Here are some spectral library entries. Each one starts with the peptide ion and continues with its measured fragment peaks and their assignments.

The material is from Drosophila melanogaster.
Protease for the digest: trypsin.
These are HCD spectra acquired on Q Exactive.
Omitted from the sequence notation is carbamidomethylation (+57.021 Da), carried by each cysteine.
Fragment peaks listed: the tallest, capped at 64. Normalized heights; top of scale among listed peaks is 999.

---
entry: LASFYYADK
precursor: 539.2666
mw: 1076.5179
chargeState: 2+
mz_values: [101.071, 102.008, 120.081, 129.102, 130.086, 136.076, 141.065, 143.118, 147.112, 157.133, 171.113, 175.119, 185.128, 186.126, 199.073, 207.112, 225.427, 226.429, 235.107, 235.145, 247.135, 262.140, 283.145, 284.197, 288.133, 299.139, 303.762, 306.140, 311.137, 327.134, 333.175, 383.202, 398.171, 496.243, 497.287, 651.233, 659.305, 740.358, 893.400]
intensity_values: [120, 102, 582, 382, 129, 999, 102, 151, 389, 902, 271, 130, 427, 115, 86, 464, 84, 340, 436, 113, 88, 390, 103, 214, 213, 257, 257, 118, 126, 226, 494, 117, 280, 480, 526, 124, 302, 114, 155]
label: [null, null, "F immonium", "y1-H2O", "y1-NH3", "Y immonium", null, null, "y1", "a2", null, null, "b2", null, null, "int SF-CO", null, null, "int SF", null, null, "y2", "int FY-CO", null, null, "int YY-CO", null, null, "int FY", "int YY", "y3", null, "int SFY", "y4", null, null, "y5", null, "y7"]
Reliability: almost certain, 99%

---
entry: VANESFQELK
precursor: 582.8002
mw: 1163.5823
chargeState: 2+
mz_values: [101.071, 109.980, 120.081, 129.102, 130.087, 136.077, 143.118, 145.097, 147.113, 155.082, 171.113, 173.129, 175.119, 201.124, 204.134, 212.103, 226.701, 228.133, 244.093, 254.149, 255.143, 258.109, 260.197, 265.117, 271.891, 272.165, 276.134, 283.477, 303.751, 313.113, 357.251, 371.231, 389.234, 432.647, 472.288, 500.270, 664.371, 672.405, 751.400]
intensity_values: [185, 118, 347, 311, 150, 692, 999, 117, 398, 195, 732, 214, 252, 162, 168, 359, 329, 166, 279, 138, 151, 187, 174, 159, 135, 167, 150, 129, 324, 138, 193, 190, 136, 131, 306, 150, 213, 239, 173]
label: ["Q immonium", null, "F immonium", "y1-H2O", "y1-NH3", null, "a2", null, "y1", null, "b2", null, null, null, null, null, null, null, null, null, null, null, "y2", null, null, null, null, null, null, null, null, "y3-H2O", null, null, null, "y4-NH3", "y5", null, "y6"]
Reliability: almost certain, 99%

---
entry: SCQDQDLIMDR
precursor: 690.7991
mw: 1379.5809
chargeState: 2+
mz_values: [101.071, 105.066, 110.071, 129.103, 133.149, 136.076, 167.990, 174.160, 175.119, 175.386, 248.070, 303.743, 303.781, 411.805, 421.185, 534.268, 647.351, 931.962, 1148.002, 1377.045]
intensity_values: [368, 560, 229, 999, 189, 196, 182, 569, 792, 192, 437, 433, 268, 180, 326, 312, 437, 202, 205, 282]
label: ["Q immonium", null, null, null, null, null, null, null, "y1", null, "b2", null, null, null, "y3", "y4", "y5", null, null, null]
Reliability: almost certain, 99%

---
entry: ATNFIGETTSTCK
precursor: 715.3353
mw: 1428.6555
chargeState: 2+
mz_values: [105.968, 117.043, 120.081, 126.178, 129.103, 133.043, 147.112, 149.873, 155.081, 158.093, 171.113, 173.092, 173.128, 175.118, 201.123, 216.098, 228.856, 234.123, 255.145, 269.124, 270.145, 272.169, 287.135, 288.155, 303.763, 307.142, 314.822, 391.159, 406.209, 408.192, 434.205, 495.223, 571.354, 572.349, 596.276, 628.376, 672.405, 694.038, 697.315, 842.503, 883.380, 977.086, 996.460]
intensity_values: [29, 29, 59, 31, 51, 45, 43, 30, 59, 50, 37, 67, 41, 69, 65, 56, 52, 146, 313, 122, 61, 92, 91, 91, 55, 133, 28, 33, 34, 75, 37, 48, 36, 59, 54, 108, 999, 46, 49, 35, 155, 34, 50]
label: [null, null, "F immonium", null, "y1-H2O", "C(cam) immonium", "y1", null, "b2-H2O", null, null, "b2", null, null, null, null, null, null, null, "b3-H2O", null, null, "b3", null, null, "y2", null, "y3-NH3", "a4", "y3", "b4", "y4", null, null, "y5", null, null, null, "y6", null, "y8", null, "y9"]
Reliability: almost certain, 99%

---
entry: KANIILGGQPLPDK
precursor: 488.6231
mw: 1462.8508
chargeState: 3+
mz_values: [101.071, 104.053, 110.071, 115.050, 120.081, 129.066, 129.102, 130.066, 130.087, 132.081, 136.076, 143.118, 147.113, 153.066, 158.093, 159.091, 170.092, 171.113, 171.150, 175.119, 183.149, 186.087, 187.086, 191.118, 197.164, 199.108, 200.139, 201.123, 211.144, 213.086, 218.096, 227.066, 227.102, 228.134, 233.165, 243.108, 244.092, 244.165, 246.090, 260.139, 262.139, 288.134, 297.155, 315.165, 340.095, 357.178, 359.192, 385.118, 399.270, 410.238, 427.268, 472.277, 476.282, 512.356, 540.354, 569.327, 590.325, 689.395, 717.387, 751.375, 759.362, 791.404, 878.444, 880.414]
intensity_values: [331, 196, 94, 207, 612, 427, 729, 102, 323, 240, 290, 94, 605, 109, 116, 151, 620, 123, 214, 552, 249, 133, 228, 136, 96, 246, 135, 129, 112, 155, 432, 147, 88, 196, 128, 129, 328, 116, 98, 580, 240, 268, 112, 130, 141, 112, 999, 181, 132, 149, 284, 129, 93, 136, 232, 206, 421, 775, 101, 354, 131, 99, 165, 254]
label: ["Q immonium", null, null, null, null, null, "y1-H2O", null, "y1-NH3", null, null, null, "y1", null, null, null, null, null, null, null, null, null, null, null, null, null, "b2", null, null, null, null, null, null, "int LGG", null, "int GGQ", null, null, null, null, "y2", null, "b3-NH3", null, null, null, "y3", null, "a4", "b4-NH3", "b4", "y4", null, "a5", "b5", "y5", null, null, null, null, null, null, null, null]
Reliability: almost certain, 99%

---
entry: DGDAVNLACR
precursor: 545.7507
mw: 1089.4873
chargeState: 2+
mz_values: [101.071, 104.053, 112.087, 127.050, 128.107, 129.102, 138.092, 143.118, 145.061, 149.074, 155.118, 157.097, 158.092, 173.056, 173.128, 175.119, 183.113, 198.087, 200.139, 201.123, 205.100, 214.118, 216.098, 226.082, 228.134, 232.075, 243.080, 243.109, 244.092, 244.165, 260.106, 270.072, 273.119, 288.082, 290.146, 318.123, 335.149, 341.109, 342.132, 359.119, 371.678, 374.149, 387.162, 388.145, 389.159, 405.172, 406.186, 518.258, 519.269, 615.278, 616.288, 631.317, 632.302, 633.314, 635.311, 732.382, 742.348, 743.337, 759.374, 760.361, 803.420, 890.414, 891.401, 992.450]
intensity_values: [76, 311, 35, 45, 199, 34, 38, 43, 82, 73, 33, 142, 82, 229, 245, 556, 125, 80, 63, 154, 122, 41, 75, 34, 63, 36, 34, 44, 40, 37, 102, 56, 61, 494, 999, 108, 57, 31, 53, 118, 37, 42, 50, 58, 67, 246, 197, 88, 134, 43, 93, 64, 174, 520, 35, 205, 61, 132, 49, 156, 101, 50, 145, 67]
label: [null, null, "R-NH3 immonium", null, null, null, null, null, "a2", null, null, null, "y1-NH3", "b2", null, "y1", null, null, null, null, null, null, null, null, null, null, null, null, "int GDA", null, null, "b3-H2O", null, "b3", null, "y2-NH3", "y2", "b4-H2O", null, "b4", null, null, null, null, "y3-NH3", null, "y3", null, "y4", null, "y5-NH3", null, null, "y5", null, "y6", null, null, null, null, "y7", null, null, null]
Reliability: almost certain, 99%